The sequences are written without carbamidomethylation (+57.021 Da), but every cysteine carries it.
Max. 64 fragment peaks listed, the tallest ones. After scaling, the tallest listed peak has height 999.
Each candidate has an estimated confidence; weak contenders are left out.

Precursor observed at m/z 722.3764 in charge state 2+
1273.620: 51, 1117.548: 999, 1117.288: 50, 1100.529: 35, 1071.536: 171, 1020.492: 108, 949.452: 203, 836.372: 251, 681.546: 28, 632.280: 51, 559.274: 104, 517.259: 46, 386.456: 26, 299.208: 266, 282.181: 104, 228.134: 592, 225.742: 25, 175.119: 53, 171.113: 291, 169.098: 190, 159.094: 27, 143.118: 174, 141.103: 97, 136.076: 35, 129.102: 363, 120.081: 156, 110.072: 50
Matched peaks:
  175.119 y(1) +R
  517.259 y(4) +PMN
  632.280 y(5) +S[Formyl]
  836.372 y(7) +GF
  949.452 y(8) +L
  1020.492 y(9) +A
  1117.548 y(10) +P
  559.274 y(10)²⁺
  1273.620 y(12) +GV
  171.113 b(2) +AV
  228.134 b(3) +G
  1100.529 y(10)-NH3
  143.118 a(2)
  141.103 int. PA-CO
  169.098 int. PA
  282.181 int. PAL
  120.081 Imm-F
Candidate: AVGVPALGFS[Formyl]PMNR
P(correct): 0.90
Calculated mass: 1442.7340 Da | Mass error: +2.9 ppm | Bonds covered: 9 of 13 | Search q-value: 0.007 | Source protein: Aminoacylase-1 (ACY1, Q03154)

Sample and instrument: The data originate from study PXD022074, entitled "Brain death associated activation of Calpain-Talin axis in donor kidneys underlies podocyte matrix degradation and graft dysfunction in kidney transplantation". This one is from Homo sapiens. Sample details: run type: fraction series; material: kidney cortex biopsy, pooled; fraction: gel slice 15. Proteolytic enzyme: trypsin. The instrument used was Q Exactive HF.